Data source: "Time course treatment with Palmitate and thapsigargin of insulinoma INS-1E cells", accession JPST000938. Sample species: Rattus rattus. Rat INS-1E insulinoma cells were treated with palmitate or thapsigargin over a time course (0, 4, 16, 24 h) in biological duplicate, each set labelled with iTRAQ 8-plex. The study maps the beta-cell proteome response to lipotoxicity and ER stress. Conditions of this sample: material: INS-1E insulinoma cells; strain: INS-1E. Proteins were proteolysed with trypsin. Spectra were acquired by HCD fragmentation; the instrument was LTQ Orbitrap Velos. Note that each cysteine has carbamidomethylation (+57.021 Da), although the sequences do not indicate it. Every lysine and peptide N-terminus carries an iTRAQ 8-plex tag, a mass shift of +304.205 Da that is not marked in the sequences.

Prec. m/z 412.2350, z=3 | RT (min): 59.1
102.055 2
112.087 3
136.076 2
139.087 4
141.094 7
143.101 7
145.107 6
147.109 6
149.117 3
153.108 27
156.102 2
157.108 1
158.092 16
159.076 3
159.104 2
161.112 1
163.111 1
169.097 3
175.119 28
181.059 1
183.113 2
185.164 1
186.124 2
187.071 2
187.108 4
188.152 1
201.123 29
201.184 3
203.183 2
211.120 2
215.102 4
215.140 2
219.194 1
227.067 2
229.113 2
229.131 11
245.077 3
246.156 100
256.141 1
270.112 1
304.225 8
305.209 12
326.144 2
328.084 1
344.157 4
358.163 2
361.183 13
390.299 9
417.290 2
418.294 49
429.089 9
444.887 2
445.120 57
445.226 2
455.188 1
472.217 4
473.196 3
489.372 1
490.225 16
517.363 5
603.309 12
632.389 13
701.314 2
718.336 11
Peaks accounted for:
* 246.156 = y2+
* 418.294 = b1+
* 175.119 = y1+
* 158.092 = y1-NH3+
* 490.225 = y4+
* 361.183 = y3+
* 632.389 = b3+
* 603.309 = y5+
* 305.209 = intact tag
* 718.336 = y6+
* 229.131 = y2-NH3+
* 390.299 = a1+
* 517.363 = b2+
* 187.108 = internal-VD-CO
* 215.102 = internal-VD
* 344.157 = y3-NH3+
* 472.217 = y4-H2O+
* 112.087 = imm R-NH3
* 245.077 = internal-ED
* 159.076 = internal-DA-CO
* 473.196 = y4-NH3+
* 102.055 = imm E
* 227.067 = internal-ED-H2O
* 358.163 = internal-DIE
* 701.314 = y6-NH3+
* 187.071 = internal-DA
* 157.108 = y1-H2O+
* 489.372 = a2+
Match: LVDIEDAR 99%
Modified residues: only the fixed ones | Precursor mass error: -3.2 ppm | Intensity explained: 62% | Cleavages seen: 7 of 7 | Observed mass: 1233.683 Da | Order taken from the database: none